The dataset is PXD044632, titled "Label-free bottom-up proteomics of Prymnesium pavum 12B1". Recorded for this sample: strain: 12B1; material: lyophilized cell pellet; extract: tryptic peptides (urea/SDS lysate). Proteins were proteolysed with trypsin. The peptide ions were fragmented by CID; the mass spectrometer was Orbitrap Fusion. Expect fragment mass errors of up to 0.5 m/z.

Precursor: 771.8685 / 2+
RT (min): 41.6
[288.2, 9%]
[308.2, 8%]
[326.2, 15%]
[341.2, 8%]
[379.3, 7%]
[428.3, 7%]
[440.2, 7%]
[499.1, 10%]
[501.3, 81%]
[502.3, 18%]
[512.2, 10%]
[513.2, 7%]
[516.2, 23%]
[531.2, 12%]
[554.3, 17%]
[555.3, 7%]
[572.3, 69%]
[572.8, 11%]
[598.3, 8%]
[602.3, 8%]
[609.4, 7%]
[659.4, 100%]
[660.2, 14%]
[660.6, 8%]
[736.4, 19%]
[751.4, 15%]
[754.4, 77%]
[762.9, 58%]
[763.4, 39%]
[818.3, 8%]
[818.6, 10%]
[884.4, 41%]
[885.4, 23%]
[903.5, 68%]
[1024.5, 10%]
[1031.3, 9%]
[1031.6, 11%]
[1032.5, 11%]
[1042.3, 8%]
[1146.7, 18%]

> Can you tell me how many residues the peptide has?
Residues: 15.

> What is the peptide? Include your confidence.
- [Gln->pyro-Glu]-QLTADKEDGTPGATR [99%]

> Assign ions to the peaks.
501.3,y5
602.3,y6
659.4,y7
903.5,y9
1031.6,y10
516.2,y10^2+
1146.7,y11
609.4,y12^2+
326.2,b3
512.2,b5
884.4,b8
308.2,b3-H2O
379.3,b4-H2O
751.4,b7-H2O
1024.5,b10-H2O
762.9,precursor-H2O^2+
502.3,y5 isotope
660.2,y7 isotope
885.4,b8 isotope